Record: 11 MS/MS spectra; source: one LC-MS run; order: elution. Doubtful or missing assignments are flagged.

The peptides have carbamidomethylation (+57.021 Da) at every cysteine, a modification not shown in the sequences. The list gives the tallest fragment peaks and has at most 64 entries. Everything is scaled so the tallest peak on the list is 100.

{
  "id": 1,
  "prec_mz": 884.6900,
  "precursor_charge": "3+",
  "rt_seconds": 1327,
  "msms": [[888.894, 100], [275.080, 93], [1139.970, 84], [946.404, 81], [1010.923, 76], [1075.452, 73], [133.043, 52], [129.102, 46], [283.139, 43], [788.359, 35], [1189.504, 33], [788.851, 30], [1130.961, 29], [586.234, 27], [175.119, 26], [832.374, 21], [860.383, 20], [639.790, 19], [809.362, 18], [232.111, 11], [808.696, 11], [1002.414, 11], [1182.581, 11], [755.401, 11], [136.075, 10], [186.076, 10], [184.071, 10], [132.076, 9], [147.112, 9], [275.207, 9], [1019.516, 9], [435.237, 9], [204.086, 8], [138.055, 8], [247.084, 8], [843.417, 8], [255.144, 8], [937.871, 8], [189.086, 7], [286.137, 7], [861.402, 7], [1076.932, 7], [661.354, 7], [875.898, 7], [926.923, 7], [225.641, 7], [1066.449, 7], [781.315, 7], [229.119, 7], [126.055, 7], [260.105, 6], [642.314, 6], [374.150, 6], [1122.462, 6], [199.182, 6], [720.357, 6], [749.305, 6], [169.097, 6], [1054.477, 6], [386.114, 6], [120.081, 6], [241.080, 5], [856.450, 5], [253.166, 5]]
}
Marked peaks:
y1+: 175.12
y5+: 661.35
y11++: 639.79
y14++: 788.36
y16++: 860.38
y17++: 888.89
y18++: 946.40
y19++: 1010.92
y20++: 1075.45
y21++: 1139.97
y22++: 1189.50
b3+: 275.08
b4+: 374.15
y7-H2O+: 843.42
y19-NH3++: 1002.41
y20-H2O++: 1066.45
y21-H2O++: 1130.96
a3+: 247.08
int PA: 169.10
int VE: 229.12
int CV-CO: 232.11
int CV: 260.11
int PAEGCA: 586.23
imm C(cam): 133.04
Proposed peptide: GGCVEEEDGGSPAEGCAEAEGCLRR
Certainty: 90%
Formula: C101H162N34O44S3 | Protein: Insulin-like growth factor-binding protein 6 (IGFBP6, P24592)

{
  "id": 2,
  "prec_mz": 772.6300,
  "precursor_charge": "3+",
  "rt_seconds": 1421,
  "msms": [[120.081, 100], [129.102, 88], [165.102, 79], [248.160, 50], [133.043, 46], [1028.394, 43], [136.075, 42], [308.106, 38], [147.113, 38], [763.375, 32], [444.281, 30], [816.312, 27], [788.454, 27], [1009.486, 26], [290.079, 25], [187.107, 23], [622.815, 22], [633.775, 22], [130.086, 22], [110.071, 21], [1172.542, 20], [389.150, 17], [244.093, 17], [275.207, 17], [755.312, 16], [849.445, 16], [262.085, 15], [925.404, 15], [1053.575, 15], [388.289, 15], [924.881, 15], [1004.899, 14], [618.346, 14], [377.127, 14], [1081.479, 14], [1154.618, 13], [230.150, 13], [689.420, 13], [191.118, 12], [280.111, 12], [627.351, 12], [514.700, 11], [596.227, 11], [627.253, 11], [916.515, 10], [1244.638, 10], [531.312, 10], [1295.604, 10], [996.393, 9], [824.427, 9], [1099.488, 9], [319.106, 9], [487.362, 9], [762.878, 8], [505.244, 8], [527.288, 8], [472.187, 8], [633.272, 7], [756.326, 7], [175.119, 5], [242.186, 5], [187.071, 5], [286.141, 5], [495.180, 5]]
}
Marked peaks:
y1+: 147.11
y2+: 275.21
y3+: 388.29
y4+: 487.36
y6+: 689.42
y7+: 849.45
y8+: 1009.49
y8++: 505.24
y9+: 1172.54
y15++: 924.88
y16++: 1004.90
b2+: 308.11
y1-H2O+: 129.10
y1-NH3+: 130.09
y16-NH3++: 996.39
a2+: 280.11
int CGT: 319.11
imm F: 120.08
imm C(cam): 133.04
imm Y: 136.08
Proposed peptide: FCCGTCDDQYCCSDVLKK
Certainty: 90%
Formula: C92H142N26O34S5 | Protein: Protein shisa-5 (SHISA5, Q8N114)

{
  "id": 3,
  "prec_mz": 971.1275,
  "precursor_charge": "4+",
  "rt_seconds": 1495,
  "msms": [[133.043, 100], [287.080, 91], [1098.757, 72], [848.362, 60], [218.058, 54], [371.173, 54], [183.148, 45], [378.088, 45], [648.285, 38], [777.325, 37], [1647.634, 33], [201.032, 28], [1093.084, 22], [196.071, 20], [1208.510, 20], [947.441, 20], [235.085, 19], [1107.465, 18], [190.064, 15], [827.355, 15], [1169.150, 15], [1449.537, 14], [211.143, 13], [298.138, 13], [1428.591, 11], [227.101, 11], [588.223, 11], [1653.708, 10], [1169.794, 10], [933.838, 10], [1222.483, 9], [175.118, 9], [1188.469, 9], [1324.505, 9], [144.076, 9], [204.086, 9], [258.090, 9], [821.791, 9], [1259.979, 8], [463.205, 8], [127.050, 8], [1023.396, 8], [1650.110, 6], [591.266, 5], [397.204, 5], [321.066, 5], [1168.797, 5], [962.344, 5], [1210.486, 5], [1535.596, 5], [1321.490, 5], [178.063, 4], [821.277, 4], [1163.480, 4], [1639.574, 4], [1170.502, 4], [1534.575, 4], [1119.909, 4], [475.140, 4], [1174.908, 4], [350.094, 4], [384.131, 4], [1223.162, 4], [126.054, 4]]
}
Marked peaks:
y1+: 175.12
y3+: 463.21
y4+: 591.27
y5+: 648.29
y6+: 777.33
y7+: 848.36
y8+: 947.44
y9+: 1107.47
y10+: 1208.51
y12+: 1428.59
y14+: 1653.71
y14++: 827.36
y19++: 1188.47
y23++: 1449.54
y25++: 1534.58
y25+++: 1023.40
y27++: 1647.63
y27+++: 1098.76
y29+++: 1168.80
b2+: 218.06
b3+: 378.09
b4+: 475.14
b5+: 588.22
a2+: 190.06
a3+: 350.09
int PI-CO: 183.15
int PI: 211.14
int PE: 227.10
int CP: 258.09
int PEA: 298.14
int CC: 321.07
int CPI: 371.17
int PEAV: 397.20
imm C(cam): 133.04
Proposed peptide: GCCPIPEAVCCSDHQHCCPQGYTCVAEGQCQR
Certainty: 99%
Formula: C151H233N51O54S8 | Protein: Progranulin (GRN, P28799)

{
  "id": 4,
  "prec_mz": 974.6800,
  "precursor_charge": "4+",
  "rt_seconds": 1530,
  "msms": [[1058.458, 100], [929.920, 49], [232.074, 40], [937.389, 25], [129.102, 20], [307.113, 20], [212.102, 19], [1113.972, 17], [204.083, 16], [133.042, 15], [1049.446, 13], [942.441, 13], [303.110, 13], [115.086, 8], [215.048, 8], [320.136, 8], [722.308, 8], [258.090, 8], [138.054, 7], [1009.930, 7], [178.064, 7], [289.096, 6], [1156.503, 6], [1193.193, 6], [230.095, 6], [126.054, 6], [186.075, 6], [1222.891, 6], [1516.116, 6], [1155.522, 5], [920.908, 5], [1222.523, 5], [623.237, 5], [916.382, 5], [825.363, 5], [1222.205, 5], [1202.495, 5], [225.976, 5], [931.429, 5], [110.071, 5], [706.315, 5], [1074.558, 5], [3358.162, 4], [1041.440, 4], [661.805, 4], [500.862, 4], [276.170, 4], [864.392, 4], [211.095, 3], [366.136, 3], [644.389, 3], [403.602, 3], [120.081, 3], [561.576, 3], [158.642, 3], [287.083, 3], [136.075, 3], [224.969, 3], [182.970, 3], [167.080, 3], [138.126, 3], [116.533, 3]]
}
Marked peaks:
y4+: 623.24
y5+: 722.31
y8+: 937.39
y17++: 929.92
y18++: 1009.93
y19++: 1058.46
y21++: 1202.50
y32+++: 1155.52
b2+: 232.07
b3+: 303.11
b8+: 864.39
b10+: 1074.56
y17-H2O++: 920.91
y19-H2O++: 1049.45
y20-NH3++: 1113.97
a2+: 204.08
int PC-CO: 230.10
int PC: 258.09
int FK: 276.17
int CQ: 289.10
imm H: 110.07
imm F: 120.08
imm C(cam): 133.04
Proposed peptide: ACAQGTFKPLSGEGSCQPCPANSHSNTIGSAVCQCR via the M+1 peak
Certainty: 90%
Formula: C155H248N52O56S5 | Protein: Ephrin type-B receptor 4 (EPHB4, P54760)

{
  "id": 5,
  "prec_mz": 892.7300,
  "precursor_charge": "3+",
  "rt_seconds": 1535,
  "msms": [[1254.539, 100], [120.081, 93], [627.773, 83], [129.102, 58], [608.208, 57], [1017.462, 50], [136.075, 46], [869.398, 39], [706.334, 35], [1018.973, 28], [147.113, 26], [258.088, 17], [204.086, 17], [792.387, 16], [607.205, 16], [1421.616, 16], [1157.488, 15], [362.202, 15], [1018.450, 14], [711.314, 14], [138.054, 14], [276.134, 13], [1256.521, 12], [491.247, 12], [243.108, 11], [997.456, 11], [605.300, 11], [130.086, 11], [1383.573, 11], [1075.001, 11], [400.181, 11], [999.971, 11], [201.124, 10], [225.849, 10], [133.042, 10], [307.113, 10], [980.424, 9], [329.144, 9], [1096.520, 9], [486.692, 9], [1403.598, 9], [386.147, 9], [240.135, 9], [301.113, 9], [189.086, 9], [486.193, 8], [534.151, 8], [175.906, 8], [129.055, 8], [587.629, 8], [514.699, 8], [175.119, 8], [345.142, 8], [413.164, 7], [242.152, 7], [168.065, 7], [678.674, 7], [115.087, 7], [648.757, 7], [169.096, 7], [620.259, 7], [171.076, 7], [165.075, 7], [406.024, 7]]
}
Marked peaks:
y1+: 147.11
y3+: 362.20
y4+: 491.25
y6+: 706.33
y7+: 869.40
y8+: 997.46
y9+: 1157.49
y10+: 1254.54
y10++: 627.77
y11+: 1383.57
b5+: 605.30
b9+: 1017.46
b12++: 711.31
y1-H2O+: 129.10
y1-NH3+: 130.09
y8-NH3+: 980.42
b21-NH3++: 1256.52
int PA: 169.10
int QN: 243.11
int PC: 258.09
int FQ: 276.13
int SQE: 345.14
int PCQ: 386.15
int PAED: 413.16
imm F: 120.08
imm C(cam): 133.04
imm Y: 136.08
Proposed peptide: KFQNSPAEDFQEPCQYSQESQK via the M+1 peak
Certainty: 90%
Formula: C114H167N31O42S | Protein: Interleukin-6 receptor subunit alpha (IL6R, P08887)

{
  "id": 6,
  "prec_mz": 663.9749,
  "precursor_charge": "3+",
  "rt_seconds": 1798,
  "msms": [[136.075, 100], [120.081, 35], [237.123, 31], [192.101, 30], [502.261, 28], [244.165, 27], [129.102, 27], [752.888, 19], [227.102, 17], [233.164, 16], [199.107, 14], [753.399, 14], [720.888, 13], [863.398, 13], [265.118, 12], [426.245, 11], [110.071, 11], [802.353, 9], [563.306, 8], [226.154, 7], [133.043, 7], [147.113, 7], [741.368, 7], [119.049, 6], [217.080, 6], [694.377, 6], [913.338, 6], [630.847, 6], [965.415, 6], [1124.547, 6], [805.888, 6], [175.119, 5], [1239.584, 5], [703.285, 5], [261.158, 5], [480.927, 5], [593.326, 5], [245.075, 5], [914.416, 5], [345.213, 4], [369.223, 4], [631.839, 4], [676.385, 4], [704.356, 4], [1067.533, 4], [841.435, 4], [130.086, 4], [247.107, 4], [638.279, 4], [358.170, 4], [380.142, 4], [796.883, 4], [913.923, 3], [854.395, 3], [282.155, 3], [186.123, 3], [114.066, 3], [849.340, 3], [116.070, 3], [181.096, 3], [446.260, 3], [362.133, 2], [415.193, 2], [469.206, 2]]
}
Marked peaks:
y1+: 147.11
y2+: 244.17
y3+: 345.21
y4+: 446.26
y5+: 593.33
y6+: 694.38
y7+: 841.44
y9+: 1067.53
y10+: 1124.55
y11+: 1239.58
y14++: 741.37
y15++: 805.89
y16++: 863.40
y17++: 913.92
b2+: 265.12
b3+: 380.14
y1-H2O+: 129.10
y1-NH3+: 130.09
y2-H2O+: 226.15
y15-H2O++: 796.88
y16-H2O++: 854.40
b2-H2O+: 247.11
b3-H2O+: 362.13
a2+: 237.12
int TP-H2O: 181.10
int GK: 186.12
int TP: 199.11
int TD: 217.08
int PE: 227.10
int DE: 245.08
int GGKD: 358.17
imm F: 120.08
imm Y: 136.08
y17++ isotope: 914.42
Proposed peptide: YTDEGGKDGPEFTFTTPK
Certainty: 99%
Formula: C89H128N20O32 | Protein: Interleukin-6 receptor subunit beta (IL6ST, P40189)
Likely also present: FLPEPM[Oxidation]GTANIQLHGPPR (3+), giving y1+ 175.12, b2+ 261.16, y3+ 369.22, y4+ 426.25, y5+ 563.31, y6+ 676.39

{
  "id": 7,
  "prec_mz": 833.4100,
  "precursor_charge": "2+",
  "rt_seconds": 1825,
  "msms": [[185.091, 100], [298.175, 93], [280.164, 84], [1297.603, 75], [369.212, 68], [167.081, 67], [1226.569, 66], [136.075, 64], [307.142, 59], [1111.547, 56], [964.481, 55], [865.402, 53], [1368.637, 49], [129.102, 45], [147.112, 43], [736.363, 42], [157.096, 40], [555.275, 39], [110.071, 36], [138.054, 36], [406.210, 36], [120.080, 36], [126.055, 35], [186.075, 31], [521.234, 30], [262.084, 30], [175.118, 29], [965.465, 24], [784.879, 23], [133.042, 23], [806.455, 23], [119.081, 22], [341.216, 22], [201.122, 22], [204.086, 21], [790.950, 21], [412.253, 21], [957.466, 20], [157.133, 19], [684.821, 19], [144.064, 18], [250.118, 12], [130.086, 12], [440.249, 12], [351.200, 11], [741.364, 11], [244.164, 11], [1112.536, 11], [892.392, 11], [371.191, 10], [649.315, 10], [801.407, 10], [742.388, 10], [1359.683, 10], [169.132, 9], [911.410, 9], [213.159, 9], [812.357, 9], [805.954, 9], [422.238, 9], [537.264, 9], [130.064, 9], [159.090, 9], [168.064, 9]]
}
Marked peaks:
y1+: 147.11
y2+: 307.14
y3+: 406.21
y4+: 521.23
y6+: 736.36
y7+: 865.40
y8+: 964.48
y9+: 1111.55
y10+: 1226.57
y11+: 1297.60
y11++: 649.32
y12+: 1368.64
y12++: 684.82
y13++: 741.36
y14++: 784.88
b2+: 185.09
b3+: 298.18
b4+: 369.21
b5+: 440.25
b6+: 555.28
b8+: 801.41
b13+: 1359.68
y1-H2O+: 129.10
y1-NH3+: 130.09
b2-H2O+: 167.08
b3-H2O+: 280.16
b4-H2O+: 351.20
b5-H2O+: 422.24
b6-H2O+: 537.26
a2+: 157.10
a4+: 341.22
a5+: 412.25
int SL: 201.12
int LAAD: 371.19
imm F: 120.08
imm C(cam): 133.04
Proposed peptide: PSLAADFVESKDVCK
Certainty: 99%
Formula: C72H116N18O25S | Protein: Albumin (ALB, P02768)

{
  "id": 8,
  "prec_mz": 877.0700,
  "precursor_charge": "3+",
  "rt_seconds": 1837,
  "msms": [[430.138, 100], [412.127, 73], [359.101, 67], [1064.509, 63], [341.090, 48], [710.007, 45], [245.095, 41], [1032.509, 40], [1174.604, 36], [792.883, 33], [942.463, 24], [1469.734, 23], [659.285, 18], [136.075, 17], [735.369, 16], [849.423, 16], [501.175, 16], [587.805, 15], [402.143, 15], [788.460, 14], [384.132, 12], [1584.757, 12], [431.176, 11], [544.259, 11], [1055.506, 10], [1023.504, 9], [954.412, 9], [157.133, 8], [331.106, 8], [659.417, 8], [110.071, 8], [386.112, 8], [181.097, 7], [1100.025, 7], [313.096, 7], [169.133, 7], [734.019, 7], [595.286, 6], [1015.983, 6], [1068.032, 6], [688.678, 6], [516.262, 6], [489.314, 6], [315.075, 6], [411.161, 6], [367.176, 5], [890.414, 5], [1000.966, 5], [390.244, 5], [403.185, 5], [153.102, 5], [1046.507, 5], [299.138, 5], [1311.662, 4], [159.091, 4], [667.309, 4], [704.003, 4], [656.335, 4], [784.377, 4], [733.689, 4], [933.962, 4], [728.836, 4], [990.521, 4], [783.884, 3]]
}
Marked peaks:
y3+: 390.24
y4+: 489.31
y6+: 659.42
y7+: 788.46
y9+: 990.52
y11+: 1174.60
y11++: 587.81
y12+: 1311.66
y12++: 656.34
y14+: 1469.73
y14++: 735.37
y15+: 1584.76
y15++: 792.88
y16++: 849.42
y17++: 942.46
y15-H2O++: 783.88
b3-NH3+: 359.10
b4-NH3+: 430.14
b5-NH3+: 501.18
int N[Deamidated]GTH: 411.16
imm H: 110.07
imm W: 159.09
Proposed peptide: CNTAAPMWLN[Deamidated]GTHPSSDEGIVSRK
Certainty: 90%
Formula: C110H173N33O38S2 | Protein: Uromodulin (UMOD, P07911)

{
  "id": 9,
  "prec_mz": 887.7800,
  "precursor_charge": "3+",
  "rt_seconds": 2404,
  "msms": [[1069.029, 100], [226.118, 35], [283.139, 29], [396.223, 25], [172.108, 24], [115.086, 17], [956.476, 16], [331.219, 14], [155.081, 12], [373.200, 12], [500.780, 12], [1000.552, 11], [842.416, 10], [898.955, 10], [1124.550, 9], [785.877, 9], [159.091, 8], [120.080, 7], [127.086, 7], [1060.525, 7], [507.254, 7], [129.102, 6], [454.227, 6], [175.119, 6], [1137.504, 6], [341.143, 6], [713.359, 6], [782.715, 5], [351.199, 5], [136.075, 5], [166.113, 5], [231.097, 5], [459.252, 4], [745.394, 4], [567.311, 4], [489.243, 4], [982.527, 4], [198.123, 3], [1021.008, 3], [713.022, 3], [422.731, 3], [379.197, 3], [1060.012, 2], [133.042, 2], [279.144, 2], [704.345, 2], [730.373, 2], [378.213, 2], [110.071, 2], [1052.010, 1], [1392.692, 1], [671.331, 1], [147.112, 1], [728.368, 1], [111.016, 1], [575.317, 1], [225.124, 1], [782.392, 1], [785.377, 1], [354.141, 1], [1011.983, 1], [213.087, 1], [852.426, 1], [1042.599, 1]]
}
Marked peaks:
y1+: 175.12
y2+: 331.22
y2++: 166.11
y6+: 745.39
y6++: 373.20
y7++: 422.73
y9+: 1000.55
y9++: 500.78
y12++: 704.35
y13++: 785.88
y14++: 842.42
y15++: 898.96
y16++: 956.48
y18++: 1069.03
b4+: 396.22
y6-NH3+: 728.37
y17-NH3++: 1011.98
y18-NH3++: 1060.53
y19-NH3++: 1124.55
b2-NH3+: 225.12
b4-H2O+: 378.21
b4-NH3+: 379.20
b5-NH3+: 507.25
int GP-CO: 127.09
int GP: 155.08
int PQ-CO: 198.12
int PQ: 226.12
int GPQ: 283.14
int PQD: 341.14
int PQDI: 454.23
int PQDII: 567.31
int PQDIIY: 730.37
imm Y: 136.08
Proposed peptide: QLGPQPQDIIYYEDGVVPTTDRR via the M+1 peak
Certainty: 65%
Close rivals: QLGPQ[Deamidated]PQDIIYYEDGVVPTTDRR (20%); something unlisted (15%)
Either deamidation, or the instrument picked a heavier isotope.
Protein: T-cell antigen CD7 (CD7, P09564)

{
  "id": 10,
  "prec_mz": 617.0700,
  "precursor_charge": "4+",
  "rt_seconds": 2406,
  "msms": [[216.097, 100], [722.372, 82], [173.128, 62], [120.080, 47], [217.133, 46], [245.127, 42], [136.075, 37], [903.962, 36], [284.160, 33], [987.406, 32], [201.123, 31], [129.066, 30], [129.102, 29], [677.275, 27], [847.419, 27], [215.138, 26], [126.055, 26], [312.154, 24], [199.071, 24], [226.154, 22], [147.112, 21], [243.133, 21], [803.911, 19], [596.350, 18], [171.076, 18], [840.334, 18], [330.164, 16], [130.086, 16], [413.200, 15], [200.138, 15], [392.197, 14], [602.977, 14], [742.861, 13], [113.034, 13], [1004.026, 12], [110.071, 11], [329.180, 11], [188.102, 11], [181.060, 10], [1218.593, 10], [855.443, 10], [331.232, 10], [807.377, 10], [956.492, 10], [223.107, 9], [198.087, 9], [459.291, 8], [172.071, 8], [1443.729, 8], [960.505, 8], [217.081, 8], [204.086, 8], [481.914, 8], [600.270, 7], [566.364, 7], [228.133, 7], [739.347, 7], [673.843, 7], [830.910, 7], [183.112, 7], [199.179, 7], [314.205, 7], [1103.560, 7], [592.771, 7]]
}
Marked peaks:
y1+: 147.11
y3+: 331.23
y4+: 459.29
y5+: 596.35
y7+: 855.44
y8+: 956.49
y9+: 1103.56
y10+: 1218.59
y11++: 673.84
y12+: 1443.73
y12++: 722.37
y12+++: 481.91
y13++: 803.91
y14++: 847.42
y15++: 903.96
y15+++: 602.98
y16++: 960.51
y17++: 1004.03
b2+: 216.10
b3+: 329.18
y1-H2O+: 129.10
y1-NH3+: 130.09
y3-NH3+: 314.21
b2-H2O+: 198.09
b2-NH3+: 199.07
b3-NH3+: 312.15
a2+: 188.10
int SI-CO: 173.13
int SI-H2O: 183.11
int NL-CO: 200.14
int SI: 201.12
int LE-CO: 215.14
int ES: 217.08
int PK: 226.15
int NL: 228.13
int LE: 243.13
int LES: 330.16
imm H: 110.07
imm F: 120.08
imm Y: 136.08
Proposed peptide: TNLESILSYPKDFTCVHQALK via the M+1 peak
Certainty: 90%
Formula: C110H174N28O34S | Protein: Plasma protease C1 inhibitor (SERPING1, P05155)

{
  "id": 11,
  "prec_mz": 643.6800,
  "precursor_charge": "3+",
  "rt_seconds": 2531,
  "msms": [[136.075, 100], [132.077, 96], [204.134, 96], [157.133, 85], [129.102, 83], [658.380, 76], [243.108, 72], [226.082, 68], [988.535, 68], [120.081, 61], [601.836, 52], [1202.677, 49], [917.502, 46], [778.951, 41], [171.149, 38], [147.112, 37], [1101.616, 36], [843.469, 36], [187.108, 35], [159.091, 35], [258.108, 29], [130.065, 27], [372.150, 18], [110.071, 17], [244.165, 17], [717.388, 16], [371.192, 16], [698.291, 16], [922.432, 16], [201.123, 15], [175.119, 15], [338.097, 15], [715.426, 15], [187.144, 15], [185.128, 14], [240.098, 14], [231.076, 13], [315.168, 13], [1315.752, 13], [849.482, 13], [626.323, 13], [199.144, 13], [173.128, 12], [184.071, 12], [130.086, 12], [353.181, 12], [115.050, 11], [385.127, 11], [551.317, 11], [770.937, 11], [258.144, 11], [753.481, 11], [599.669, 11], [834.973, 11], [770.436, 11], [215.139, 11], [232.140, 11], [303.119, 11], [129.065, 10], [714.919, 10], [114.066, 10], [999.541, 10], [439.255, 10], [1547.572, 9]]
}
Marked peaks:
y1+: 147.11
y2+: 204.13
y6+: 717.39
y8+: 917.50
y9+: 988.54
y10+: 1101.62
y10++: 551.32
y11+: 1202.68
y11++: 601.84
y12+: 1315.75
y12++: 658.38
y13++: 714.92
y14++: 778.95
y15++: 843.47
b2+: 243.11
b3+: 372.15
y1-H2O+: 129.10
y1-NH3+: 130.09
y2-NH3+: 187.11
y14-NH3++: 770.44
b2-NH3+: 226.08
int LA-CO: 157.13
int SI-CO: 173.13
int LA: 185.13
int LT-CO: 187.14
int SI: 201.12
int LT: 215.14
int QE-H2O: 240.10
int QE: 258.11
int EQL-H2O: 353.18
int EQL: 371.19
y13++ isotope: 715.43
y14-NH3++ isotope: 770.94
Proposed peptide: NQEQLLTLASILREDGK via the M+1 peak
Certainty: 90%
Formula: C82H142N24O29 | Protein: Heme-binding protein 2 (HEBP2, Q9Y5Z4)

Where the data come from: Sample from Homo sapiens. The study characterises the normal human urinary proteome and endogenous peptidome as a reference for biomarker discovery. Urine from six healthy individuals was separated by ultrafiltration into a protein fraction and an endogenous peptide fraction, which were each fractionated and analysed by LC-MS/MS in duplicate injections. Sample details: material: urine; clinical group: healthy; extract: protein fraction (ultrafiltration retentate, digested); fraction: fraction 6; method: LC-MS/MS, Q Exactive. Ion dissociation was performed by HCD.